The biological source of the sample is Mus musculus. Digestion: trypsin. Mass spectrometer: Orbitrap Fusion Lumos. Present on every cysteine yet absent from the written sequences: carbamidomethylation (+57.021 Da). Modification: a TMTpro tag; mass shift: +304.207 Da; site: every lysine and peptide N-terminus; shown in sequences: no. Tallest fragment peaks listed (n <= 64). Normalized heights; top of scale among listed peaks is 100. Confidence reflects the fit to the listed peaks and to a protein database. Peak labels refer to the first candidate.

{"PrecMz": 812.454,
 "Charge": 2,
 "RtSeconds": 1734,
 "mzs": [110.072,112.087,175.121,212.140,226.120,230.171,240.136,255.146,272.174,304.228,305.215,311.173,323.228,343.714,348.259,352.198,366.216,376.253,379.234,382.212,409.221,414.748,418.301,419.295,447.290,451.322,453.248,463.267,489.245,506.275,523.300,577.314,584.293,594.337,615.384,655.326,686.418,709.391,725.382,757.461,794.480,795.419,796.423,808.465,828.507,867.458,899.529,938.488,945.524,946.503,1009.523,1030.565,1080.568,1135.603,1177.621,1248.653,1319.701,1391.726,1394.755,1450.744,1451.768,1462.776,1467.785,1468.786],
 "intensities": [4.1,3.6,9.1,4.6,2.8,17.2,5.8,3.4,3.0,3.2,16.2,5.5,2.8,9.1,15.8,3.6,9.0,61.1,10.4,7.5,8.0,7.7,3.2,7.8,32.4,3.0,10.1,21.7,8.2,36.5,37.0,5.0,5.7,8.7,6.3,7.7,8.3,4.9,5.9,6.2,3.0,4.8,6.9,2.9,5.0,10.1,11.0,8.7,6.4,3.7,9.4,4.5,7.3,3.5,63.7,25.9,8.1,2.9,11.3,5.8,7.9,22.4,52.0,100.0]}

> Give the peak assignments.
175.121: y1+ +R | 272.174: y2+ +P | 523.300: y5+ +PPG | 594.337: y6+ +A | 725.382: y7+ +M | 796.423: y8+ +A | 867.458: y9+ +A | 938.488: y10+ +A | 1009.523: y11+ +A | 1080.568: y12+ +A | 1177.621: y13+ +P | 1248.653: y14+ +A | 376.253: b1+ +A | 447.290: b2+ +A | 615.384: b4+ +PA | 686.418: b5+ +A | 757.461: b6+ +A | 899.529: b8+ +AA | 1030.565: b9+ +M | 255.146: y2-NH3+ | 409.221: y4-NH3+ | 506.275: y5-NH3+ | 577.314: y6-NH3+ | 348.259: a1+ | 419.295: a2+ | 240.136: int APA | 311.173: int APAA | 382.212: int PAAAA | 453.248: int PAAAAA | 112.087: imm. R-NH3 | 305.215: cleaved tag

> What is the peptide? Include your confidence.
AAPAAAAAMAPPGPR
Certainty: near certain, 99%
Also possible: none close

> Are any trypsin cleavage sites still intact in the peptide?
Zero missed sites.

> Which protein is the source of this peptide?
Dihydrolipoyllysine-residue acetyltransferase component of pyruvate dehydrogenase complex, mitochondrial (Dlat, Q8BMF4), residues 392 to 406.